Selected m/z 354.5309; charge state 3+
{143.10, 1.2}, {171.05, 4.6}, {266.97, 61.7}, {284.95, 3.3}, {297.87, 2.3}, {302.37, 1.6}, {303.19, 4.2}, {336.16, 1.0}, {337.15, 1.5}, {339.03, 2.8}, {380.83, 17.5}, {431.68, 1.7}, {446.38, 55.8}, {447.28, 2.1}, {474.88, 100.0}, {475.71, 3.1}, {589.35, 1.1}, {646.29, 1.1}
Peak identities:
  303.19 y2
  380.83 y7^2+
  446.38 y8^2+
  297.87 y8^3+
  474.88 y9^2+
  171.05 b2
Candidate sequences: {"LGMGVSVDKR": "90%"}
Calculated mass: 1060.5699 Da
Mass error: +0.9 ppm
Bond coverage: 4 of 9
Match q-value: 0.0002

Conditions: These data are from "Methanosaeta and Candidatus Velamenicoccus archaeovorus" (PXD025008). The sample: run type: fraction series; organism: Methanosaeta and Candidatus Velamenicoccus archaeovorus (enrichment culture); material: cells; medium: methanogenic medium with limonene as carbon source; extract: 10 000 S pellet (10kS cells); fraction: gel slice 01. The digesting enzyme was trypsin. Measured on LTQ Orbitrap Velos (CID). Fragment tolerance: 0.5 m/z.